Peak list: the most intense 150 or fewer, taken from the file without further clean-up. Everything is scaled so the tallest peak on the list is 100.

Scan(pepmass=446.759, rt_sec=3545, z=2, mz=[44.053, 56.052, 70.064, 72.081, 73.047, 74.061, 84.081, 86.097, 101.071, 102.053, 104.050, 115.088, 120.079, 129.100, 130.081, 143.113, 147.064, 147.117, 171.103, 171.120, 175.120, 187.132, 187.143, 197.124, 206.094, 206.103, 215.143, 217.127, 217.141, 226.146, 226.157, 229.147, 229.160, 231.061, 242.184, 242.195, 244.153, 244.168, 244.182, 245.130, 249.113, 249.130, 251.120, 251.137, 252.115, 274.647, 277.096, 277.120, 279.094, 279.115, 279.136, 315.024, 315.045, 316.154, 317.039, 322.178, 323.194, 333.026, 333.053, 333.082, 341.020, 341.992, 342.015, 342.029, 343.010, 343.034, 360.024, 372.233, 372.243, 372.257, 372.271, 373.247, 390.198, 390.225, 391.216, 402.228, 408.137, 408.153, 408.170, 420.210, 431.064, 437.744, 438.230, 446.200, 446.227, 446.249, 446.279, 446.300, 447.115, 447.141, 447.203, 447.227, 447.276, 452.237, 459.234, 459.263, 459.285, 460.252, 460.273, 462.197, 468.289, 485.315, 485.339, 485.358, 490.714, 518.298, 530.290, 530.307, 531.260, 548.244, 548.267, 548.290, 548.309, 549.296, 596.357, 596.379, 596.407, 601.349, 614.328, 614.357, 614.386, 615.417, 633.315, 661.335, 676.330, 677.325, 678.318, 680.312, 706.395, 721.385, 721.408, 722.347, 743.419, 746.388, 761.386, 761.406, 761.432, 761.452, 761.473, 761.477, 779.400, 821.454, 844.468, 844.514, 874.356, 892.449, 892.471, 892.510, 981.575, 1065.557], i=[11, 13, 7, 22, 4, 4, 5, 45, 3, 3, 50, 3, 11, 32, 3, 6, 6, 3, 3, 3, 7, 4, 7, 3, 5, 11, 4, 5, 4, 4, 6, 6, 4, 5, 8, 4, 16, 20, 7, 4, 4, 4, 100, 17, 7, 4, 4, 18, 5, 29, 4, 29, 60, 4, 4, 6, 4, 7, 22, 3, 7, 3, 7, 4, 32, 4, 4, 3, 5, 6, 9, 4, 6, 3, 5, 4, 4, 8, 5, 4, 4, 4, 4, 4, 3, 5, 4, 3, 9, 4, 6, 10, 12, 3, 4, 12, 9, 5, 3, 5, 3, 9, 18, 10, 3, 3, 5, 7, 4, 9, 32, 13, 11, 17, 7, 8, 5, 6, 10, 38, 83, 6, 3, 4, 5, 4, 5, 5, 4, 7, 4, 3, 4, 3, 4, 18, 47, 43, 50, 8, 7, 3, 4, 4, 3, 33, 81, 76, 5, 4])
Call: MFEIKPK (secure, 99%)
Calculated mass: 891.4888 Da | Bonds covered: 6 of 6 | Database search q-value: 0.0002 | Species: Limosilactobacillus reuteri | Measured neutral mass: 891.503 Da
Explained peaks:
m/z 251.12: a2
m/z 614.39: y5
m/z 104.05: M immonium
m/z 86.10: L/I immonium
m/z 761.45: y6
m/z 129.10: y1-H2O
m/z 279.12: b2
m/z 244.17: y2
m/z 485.34: y4
m/z 120.08: F immonium
m/z 408.15: b3
m/z 596.38: y5-H2O
m/z 70.06: P immonium
m/z 226.16: y2-H2O
m/z 372.26: y3
m/z 390.20: int FEI
m/z 84.08: K-NH3 immonium
m/z 438.23: precursor-NH3++
m/z 437.74: precursor-H2O++
m/z 102.05: E immonium
m/z 147.12: y1
m/z 518.30: int FEIK
m/z 746.39: b6
m/z 372.23: y6-H2O++

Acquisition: The study characterizes membrane vesicles shed by Lactobacillus species and compares the protein content of purified vesicles with that of the producing cell pellets. Vesicles and pellets were harvested at 60 h from anaerobic MRS cultures in biological triplicate and analysed by shotgun proteomics. Conditions of this sample: organism: Lactobacillus reuteri; strain: ATCC 23272; material: cell pellet; time: 60 h growth; medium: MRS broth, anaerobic. Protease for the digest: trypsin. Which instrument? TripleTOF 5600.